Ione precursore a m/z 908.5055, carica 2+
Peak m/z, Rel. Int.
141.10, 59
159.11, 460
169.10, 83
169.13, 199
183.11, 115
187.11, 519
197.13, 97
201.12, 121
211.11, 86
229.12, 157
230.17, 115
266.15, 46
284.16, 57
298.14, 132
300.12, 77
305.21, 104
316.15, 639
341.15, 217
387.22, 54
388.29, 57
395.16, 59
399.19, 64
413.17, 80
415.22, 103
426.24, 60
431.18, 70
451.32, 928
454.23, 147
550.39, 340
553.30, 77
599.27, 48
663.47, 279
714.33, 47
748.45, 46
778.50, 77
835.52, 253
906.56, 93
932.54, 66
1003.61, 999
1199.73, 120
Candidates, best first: {"SVEVSDPVPAGDLVK[TMTpro]": "near certain, 99%"}
Mods: a TMTpro tag on K15
Elemental formula: C74[13C]7H135N17[15N]2O27
Calculated monoisotopic mass: 1814.9950 Da
Error: +0.8 ppm
Backbone bonds with an ion: 12 of 14
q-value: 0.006
Protein: Protein-glutamine gamma-glutamyltransferase 2 (Tgm2, P21981)
Taxon: Mus musculus
Neutral mass: 1814.996 Da
Annotated peaks: 1003.61 (y7); 451.32 (y1); 316.15 (b3); 187.11 (b2); 159.11 (a2); 550.39 (y2); 663.47 (y3); 835.52 (y5); 341.15 (int PAGD); 169.13 (int PV-CO); 229.12 (int VE); 454.23 (int PAGDL); 298.14 (b3-H2O); 201.12 (int VE-CO); 1199.73 (y9); 305.21 (intact tag); 415.22 (b4); 197.13 (int PV); 906.56 (y6); 211.11 (int VE-H2O); 169.10 (b2-H2O); 553.30 (int PAGDLV); 300.12 (int SDP); 778.50 (y4); 431.18 (int EVSD); 399.19 (int VSDP); 387.22 (a4); 599.27 (b6-H2O); 714.33 (b7)

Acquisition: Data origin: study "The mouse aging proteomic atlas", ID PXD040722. Sample organism: Mus musculus. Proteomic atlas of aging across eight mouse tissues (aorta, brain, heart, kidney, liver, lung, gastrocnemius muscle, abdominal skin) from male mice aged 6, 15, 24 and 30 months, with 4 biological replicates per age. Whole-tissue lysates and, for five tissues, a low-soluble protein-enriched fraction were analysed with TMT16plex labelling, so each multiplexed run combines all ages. Sample details: strain: C57BL/6J; genotype: wild type; mixed in run: ages 6, 15, 24 and 30 months. For digestion, trypsin was used. The instrument in this experiment was Orbitrap Fusion Lumos.